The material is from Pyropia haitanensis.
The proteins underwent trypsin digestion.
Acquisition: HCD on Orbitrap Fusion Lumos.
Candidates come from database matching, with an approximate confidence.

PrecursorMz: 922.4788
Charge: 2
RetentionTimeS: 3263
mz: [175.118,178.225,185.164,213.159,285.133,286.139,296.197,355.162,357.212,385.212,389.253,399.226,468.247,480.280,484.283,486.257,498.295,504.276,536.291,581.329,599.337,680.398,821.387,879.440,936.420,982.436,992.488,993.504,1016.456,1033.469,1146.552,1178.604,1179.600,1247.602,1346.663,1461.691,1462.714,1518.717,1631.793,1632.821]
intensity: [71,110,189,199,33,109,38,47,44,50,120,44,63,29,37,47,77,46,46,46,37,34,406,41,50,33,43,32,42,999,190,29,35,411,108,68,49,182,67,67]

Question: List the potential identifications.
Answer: VLLGDVTLPDGMEDTLR (confidence 0.99)

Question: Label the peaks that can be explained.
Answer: 175.118 (y_1) | 185.164 (a_2) | 213.159 (b_2) | 286.139 (internal LGD) | 385.212 (internal LGDV) | 389.253 (y_3) | 399.226 (internal LLGD) | 480.280 (b_5-H2O) | 498.295 (b_5) | 504.276 (y_4) | 680.398 (b_7-H2O) | 821.387 (y_7) | 936.420 (y_8) | 1033.469 (y_9) | 1146.552 (y_10) | 1247.602 (y_11) | 1346.663 (y_12) | 1461.691 (y_13) | 1518.717 (y_14) | 1631.793 (y_15)